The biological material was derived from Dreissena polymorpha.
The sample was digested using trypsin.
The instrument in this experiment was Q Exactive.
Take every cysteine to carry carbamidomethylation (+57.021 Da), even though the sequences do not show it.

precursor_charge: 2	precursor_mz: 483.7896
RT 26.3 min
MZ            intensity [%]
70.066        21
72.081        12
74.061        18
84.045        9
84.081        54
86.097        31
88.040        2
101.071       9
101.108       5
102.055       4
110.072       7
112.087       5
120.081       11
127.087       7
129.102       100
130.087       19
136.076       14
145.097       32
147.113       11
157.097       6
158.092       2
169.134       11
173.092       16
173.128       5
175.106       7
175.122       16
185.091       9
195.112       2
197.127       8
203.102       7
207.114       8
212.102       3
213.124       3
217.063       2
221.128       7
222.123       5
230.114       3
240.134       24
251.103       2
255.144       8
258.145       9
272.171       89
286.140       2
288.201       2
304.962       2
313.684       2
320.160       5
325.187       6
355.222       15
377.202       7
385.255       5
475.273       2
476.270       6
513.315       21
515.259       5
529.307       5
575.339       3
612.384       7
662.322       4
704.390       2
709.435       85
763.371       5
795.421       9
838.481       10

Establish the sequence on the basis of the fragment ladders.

The precursor's neutral mass is 965.565 Da, given m/z 483.7896 and charge 2+.

y ions in order from the C-terminus, measured from water plus a proton (19.018):
y1 175.122: +156.104 = R
y2 272.171: +97.049 = P
y3 385.255: +113.084 = L/I
y4 513.315: +128.060 = Q
y5 612.384: +99.069 = V
y6 709.435: +97.051 = P
y7 838.481: +129.046 = E
From the last y ion up to MH+: 128.09 = K

The peptide comes out as KEPVQLPR, calculated mass 965.566 Da. The steps do not tell L from I, so the letters chosen there are not shown by the ladders.

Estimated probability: 0.99
Annotation: 175.122 y1, 272.171 y2, 385.255 y3, 513.315 y4, 612.384 y5, 709.435 y6, 355.222 y6++, 838.481 y7, 258.145 b2, 158.092 y1-NH3, 255.144 y2-NH3, 240.134 b2-H2O, 101.108 a1, 475.273 p-NH3++, 169.134 internal PV-CO, 197.127 internal PV, 325.187 internal PVQ, 70.066 imm(P), 72.081 imm(V), 84.045 imm(E-H2O), 84.081 imm(K-NH3), 86.097 imm(L/I), 101.071 imm(Q), 102.055 imm(E), 112.087 imm(R-NH3)
Further peaks fit a co-eluting peptide: TAGYVVTEK, 2+, precursor 484.26. Ions: 147.113 y1, 173.092 b2, 230.114 b3, 377.202 y3, 476.270 y4, 575.339 y5, 795.421 y7